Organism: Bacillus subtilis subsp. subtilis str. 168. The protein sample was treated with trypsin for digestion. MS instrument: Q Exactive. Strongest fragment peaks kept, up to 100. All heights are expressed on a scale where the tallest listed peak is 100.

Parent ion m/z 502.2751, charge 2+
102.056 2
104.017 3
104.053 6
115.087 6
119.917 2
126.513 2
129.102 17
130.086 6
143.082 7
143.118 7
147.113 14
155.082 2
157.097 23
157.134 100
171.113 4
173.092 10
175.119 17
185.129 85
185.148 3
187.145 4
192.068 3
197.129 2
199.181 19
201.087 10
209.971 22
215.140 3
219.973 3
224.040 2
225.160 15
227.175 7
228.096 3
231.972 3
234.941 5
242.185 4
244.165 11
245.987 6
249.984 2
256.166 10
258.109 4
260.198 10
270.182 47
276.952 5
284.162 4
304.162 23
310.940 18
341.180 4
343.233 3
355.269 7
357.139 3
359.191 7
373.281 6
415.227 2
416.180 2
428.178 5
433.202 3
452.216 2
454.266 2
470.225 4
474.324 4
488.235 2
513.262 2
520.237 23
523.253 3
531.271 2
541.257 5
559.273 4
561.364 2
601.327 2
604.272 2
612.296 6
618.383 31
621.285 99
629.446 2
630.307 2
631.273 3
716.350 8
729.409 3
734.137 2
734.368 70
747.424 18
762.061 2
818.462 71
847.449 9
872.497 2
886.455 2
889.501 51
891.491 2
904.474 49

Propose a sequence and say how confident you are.
VGLLTSEER (0.99)

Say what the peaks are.
y1 175.119, y2 304.162, y3 433.202, y4 520.237, y5 621.285, y6 734.368, y7 847.449, y8 904.474, b2 157.097, b3 270.182, y3-17 416.180, y7-18^2 415.227, a2 129.102, a3 242.185, imm. E 102.056

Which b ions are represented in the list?
b2 and b3.